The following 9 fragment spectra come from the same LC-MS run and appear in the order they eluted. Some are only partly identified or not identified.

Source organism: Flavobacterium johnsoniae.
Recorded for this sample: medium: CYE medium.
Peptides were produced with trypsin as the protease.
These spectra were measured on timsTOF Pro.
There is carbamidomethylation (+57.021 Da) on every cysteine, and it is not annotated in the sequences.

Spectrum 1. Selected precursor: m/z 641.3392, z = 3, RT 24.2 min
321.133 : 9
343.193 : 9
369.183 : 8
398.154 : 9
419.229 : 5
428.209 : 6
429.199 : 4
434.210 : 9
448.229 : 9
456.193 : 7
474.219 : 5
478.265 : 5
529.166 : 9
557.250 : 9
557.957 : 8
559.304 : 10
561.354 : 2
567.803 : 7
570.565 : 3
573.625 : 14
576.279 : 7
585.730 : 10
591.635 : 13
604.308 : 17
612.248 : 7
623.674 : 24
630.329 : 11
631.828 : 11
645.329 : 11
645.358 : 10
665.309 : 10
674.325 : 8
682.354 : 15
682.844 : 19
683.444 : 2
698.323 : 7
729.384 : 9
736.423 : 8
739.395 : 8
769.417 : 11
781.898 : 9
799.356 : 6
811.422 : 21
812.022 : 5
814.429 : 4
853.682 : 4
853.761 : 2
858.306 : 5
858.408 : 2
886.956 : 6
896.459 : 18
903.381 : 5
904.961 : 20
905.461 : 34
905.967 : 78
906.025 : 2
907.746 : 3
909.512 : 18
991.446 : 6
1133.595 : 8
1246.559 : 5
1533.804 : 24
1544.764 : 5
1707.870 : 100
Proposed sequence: ITSSGITESHPHNVTITK
Estimated probability: 90%
Alternatives: none
Modifications: none; Calculated mass: 1920.9905 Da
Peak identities:
* 561.354 = y5
* 909.512 = y8
* 1133.595 = y10
* 631.828 = y11 2+
* 682.354 = y12 2+
* 1533.804 = y14
* 1707.870 = y16
* 904.961 = y17 2+
* 559.304 = b6
* 896.459 = y17-NH3 2+
* 428.209 = b5-H2O
* 858.408 = b9-H2O
* 448.229 = internal PHNV
* 905.461 = y17 2+ M+1

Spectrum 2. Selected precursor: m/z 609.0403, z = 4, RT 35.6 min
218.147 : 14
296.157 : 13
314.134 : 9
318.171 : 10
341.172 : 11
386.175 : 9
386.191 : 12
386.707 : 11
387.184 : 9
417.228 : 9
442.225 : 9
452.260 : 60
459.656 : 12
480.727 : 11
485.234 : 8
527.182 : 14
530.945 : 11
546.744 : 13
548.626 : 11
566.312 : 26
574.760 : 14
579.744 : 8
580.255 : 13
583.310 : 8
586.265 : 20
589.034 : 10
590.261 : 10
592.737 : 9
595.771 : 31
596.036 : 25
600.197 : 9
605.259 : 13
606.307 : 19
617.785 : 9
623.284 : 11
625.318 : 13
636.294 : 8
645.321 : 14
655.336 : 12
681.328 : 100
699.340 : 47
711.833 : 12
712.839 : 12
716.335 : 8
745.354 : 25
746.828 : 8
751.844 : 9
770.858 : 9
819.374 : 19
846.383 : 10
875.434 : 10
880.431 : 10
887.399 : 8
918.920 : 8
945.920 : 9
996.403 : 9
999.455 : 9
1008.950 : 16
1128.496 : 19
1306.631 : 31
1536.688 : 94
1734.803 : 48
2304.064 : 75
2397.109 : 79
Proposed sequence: EALRNDPTDDETRYNYVYAK
Estimated probability: 90%
Alternatives: none
Modifications: none; Calculated mass: 2432.1244 Da
Peak identities:
* 218.147 = y2
* 1306.631 = y10
* 1536.688 = y12
* 819.374 = y13 2+
* 1734.803 = y14
* 2304.064 = y19
* 699.340 = b6
* 645.321 = y10-NH3 2+
* 296.157 = b3-H2O
* 452.260 = b4-H2O
* 566.312 = b5-H2O
* 681.328 = b6-H2O
* 341.172 = b6-H2O 2+
* 887.399 = b15-NH3 2+
* 314.134 = internal DPT
* 386.175 = internal RND

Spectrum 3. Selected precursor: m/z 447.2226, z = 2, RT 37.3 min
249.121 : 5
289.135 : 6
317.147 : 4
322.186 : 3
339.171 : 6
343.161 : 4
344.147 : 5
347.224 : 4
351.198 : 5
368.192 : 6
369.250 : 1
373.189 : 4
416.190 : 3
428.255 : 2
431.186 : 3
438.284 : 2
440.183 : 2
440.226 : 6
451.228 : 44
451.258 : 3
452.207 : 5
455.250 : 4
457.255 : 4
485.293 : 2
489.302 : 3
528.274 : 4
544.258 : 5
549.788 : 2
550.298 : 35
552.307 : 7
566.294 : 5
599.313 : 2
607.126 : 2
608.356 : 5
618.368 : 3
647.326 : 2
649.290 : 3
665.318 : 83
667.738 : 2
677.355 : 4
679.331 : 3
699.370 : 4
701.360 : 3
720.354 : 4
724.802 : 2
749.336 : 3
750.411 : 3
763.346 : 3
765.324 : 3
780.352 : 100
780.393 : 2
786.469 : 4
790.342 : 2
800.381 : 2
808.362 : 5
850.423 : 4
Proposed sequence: LDDVFER
Estimated probability: 98%
Alternatives: none
Modifications: none; Calculated mass: 892.4290 Da
Peak identities:
* 451.228 = y3
* 550.298 = y4
* 665.318 = y5
* 780.352 = y6
* 344.147 = b3
* 647.326 = y5-H2O

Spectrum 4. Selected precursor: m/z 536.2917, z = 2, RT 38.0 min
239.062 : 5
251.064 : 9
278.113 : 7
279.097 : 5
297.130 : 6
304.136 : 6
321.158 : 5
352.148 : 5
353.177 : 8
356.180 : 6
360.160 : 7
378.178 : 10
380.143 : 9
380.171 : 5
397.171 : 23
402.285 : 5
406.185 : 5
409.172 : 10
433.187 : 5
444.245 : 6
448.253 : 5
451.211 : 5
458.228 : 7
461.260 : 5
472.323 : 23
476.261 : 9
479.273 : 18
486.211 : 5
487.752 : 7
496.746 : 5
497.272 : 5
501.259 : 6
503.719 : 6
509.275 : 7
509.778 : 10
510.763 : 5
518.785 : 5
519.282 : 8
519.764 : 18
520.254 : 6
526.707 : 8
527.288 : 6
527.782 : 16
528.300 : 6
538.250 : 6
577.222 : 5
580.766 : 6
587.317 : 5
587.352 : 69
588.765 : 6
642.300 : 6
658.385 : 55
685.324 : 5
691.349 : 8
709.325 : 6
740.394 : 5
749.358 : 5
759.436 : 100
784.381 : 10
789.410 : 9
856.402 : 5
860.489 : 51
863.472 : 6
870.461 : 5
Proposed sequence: NPTTADALLR
Estimated probability: 99%
Alternatives: none
Modifications: none; Calculated mass: 1070.5720 Da
Peak identities:
* 472.323 = y4
* 587.352 = y5
* 658.385 = y6
* 759.436 = y7
* 860.489 = y8
* 479.273 = y9 2+
* 784.381 = b8
* 397.171 = b4-NH3
* 527.288 = parent-H2O 2+
* 527.782 = parent-NH3 2+

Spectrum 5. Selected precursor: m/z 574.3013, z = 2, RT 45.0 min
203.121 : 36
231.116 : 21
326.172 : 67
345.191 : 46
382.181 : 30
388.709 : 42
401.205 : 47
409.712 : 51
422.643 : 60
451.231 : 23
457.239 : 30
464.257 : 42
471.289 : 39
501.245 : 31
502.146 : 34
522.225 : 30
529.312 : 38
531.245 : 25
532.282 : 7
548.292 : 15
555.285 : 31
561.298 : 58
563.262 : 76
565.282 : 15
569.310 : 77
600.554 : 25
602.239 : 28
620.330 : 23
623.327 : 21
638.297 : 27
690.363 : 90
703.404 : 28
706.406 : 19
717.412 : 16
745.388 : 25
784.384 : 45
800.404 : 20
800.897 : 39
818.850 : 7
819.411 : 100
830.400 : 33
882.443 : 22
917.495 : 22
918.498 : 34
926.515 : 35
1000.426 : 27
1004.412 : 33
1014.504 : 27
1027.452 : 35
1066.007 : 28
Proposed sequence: VMVQAAPEFR
Estimated probability: 99%
Alternatives: none
Modifications: none; Calculated mass: 1146.5856 Da
Peak identities:
* 451.231 = y3
* 548.292 = y4
* 690.363 = y6
* 409.712 = y7 2+
* 917.495 = y8
* 231.116 = b2
* 800.404 = y7-H2O
* 401.205 = y7-NH3 2+
* 203.121 = a2

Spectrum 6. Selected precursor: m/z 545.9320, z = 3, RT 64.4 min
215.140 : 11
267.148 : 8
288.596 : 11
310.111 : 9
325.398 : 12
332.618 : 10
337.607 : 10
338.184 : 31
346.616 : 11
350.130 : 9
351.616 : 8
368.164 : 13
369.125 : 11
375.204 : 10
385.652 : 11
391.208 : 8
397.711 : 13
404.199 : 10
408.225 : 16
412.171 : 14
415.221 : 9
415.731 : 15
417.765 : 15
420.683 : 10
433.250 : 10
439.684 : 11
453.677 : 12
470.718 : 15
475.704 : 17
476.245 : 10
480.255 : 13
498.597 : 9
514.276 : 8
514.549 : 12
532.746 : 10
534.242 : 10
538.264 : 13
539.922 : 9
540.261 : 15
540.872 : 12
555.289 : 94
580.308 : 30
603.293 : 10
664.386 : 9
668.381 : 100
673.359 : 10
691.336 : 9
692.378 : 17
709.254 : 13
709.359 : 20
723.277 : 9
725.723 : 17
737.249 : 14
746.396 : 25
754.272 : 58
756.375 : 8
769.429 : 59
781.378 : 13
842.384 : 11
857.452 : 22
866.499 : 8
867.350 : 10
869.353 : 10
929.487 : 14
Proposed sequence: SNGHDENLTLFNFK
Estimated probability: 90%
Alternatives: none
Modifications: none; Calculated mass: 1634.7689 Da
Peak identities:
* 408.225 = y3
* 555.289 = y4
* 668.381 = y5
* 769.429 = y6
* 754.272 = b7
* 867.350 = b8
* 538.264 = y4-NH3
* 433.250 = y7-NH3 2+
* 737.249 = b7-NH3
* 369.125 = b7-NH3 2+
* 475.704 = b9-H2O 2+
* 532.746 = b10-NH3 2+
* 539.922 = parent-H2O 3+
* 540.261 = parent-NH3 3+
* 215.140 = internal LT
* 375.204 = internal LFN

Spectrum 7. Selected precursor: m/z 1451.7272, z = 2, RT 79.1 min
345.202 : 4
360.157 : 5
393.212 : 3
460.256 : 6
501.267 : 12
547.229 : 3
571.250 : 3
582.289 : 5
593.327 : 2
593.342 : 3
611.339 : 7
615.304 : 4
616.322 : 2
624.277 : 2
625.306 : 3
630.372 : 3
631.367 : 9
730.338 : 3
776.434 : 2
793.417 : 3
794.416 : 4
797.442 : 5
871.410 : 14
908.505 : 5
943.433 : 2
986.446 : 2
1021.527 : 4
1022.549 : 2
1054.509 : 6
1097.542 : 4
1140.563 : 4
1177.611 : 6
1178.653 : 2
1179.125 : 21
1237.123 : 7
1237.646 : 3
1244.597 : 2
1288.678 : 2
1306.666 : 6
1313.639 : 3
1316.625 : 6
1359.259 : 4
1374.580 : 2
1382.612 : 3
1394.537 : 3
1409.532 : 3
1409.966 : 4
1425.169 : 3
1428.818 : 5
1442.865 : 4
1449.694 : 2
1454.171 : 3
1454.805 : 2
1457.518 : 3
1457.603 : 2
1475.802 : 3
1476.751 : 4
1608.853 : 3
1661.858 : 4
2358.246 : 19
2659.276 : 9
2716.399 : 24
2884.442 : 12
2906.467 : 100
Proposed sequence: DAPFDPNIALSTGQGLQGVDIYGLPSTR
Estimated probability: 90%
Alternatives: none
Modifications: none; Calculated mass: 2901.4509 Da
Peak identities:
* 460.256 = y4
* 793.417 = y7
* 1021.527 = y9
* 1177.611 = y11
* 1475.802 = y14
* 1179.125 = y23 2+
* 2716.399 = y26
* 1054.509 = b10
* 1288.678 = y12-NH3

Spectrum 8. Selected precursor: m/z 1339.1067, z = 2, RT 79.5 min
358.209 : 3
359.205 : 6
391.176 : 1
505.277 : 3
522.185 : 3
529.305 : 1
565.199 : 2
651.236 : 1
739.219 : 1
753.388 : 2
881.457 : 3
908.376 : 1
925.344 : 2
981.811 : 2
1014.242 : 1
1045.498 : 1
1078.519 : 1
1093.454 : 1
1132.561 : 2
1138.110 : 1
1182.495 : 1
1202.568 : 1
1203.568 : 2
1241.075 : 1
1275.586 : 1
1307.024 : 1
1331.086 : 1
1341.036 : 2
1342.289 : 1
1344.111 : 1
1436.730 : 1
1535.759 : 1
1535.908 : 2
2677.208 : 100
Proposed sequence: NYEDFESWAVEDPTLQFTFPNK
Estimated probability: 90%
Alternatives: none
Modifications: none; Calculated mass: 2676.2020 Da
Peak identities:
* 358.209 = y3
* 505.277 = y4
* 753.388 = y6
* 881.457 = y7
* 1436.730 = y12
* 1535.759 = y13
* 1078.519 = y18 2+
* 522.185 = b4
* 651.236 = b5-H2O
* 2677.208 = parent

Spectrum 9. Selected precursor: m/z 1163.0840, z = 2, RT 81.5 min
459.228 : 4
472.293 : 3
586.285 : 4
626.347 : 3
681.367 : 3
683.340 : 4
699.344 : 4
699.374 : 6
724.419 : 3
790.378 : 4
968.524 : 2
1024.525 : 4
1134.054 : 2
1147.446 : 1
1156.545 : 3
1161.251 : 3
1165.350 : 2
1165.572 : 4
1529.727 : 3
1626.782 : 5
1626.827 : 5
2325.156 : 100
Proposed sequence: EAGVTAGLPDYINGWGFMVVTK
Estimated probability: 60%
Alternatives: something else (40%)
Peak identities:
* 724.419 = y6
* 1024.525 = y9
* 1529.727 = y13
* 1626.782 = y14
* 586.285 = b7
* 699.374 = b8
* 699.344 = y12-NH3 2+
* 681.367 = b8-H2O
* 2325.156 = parent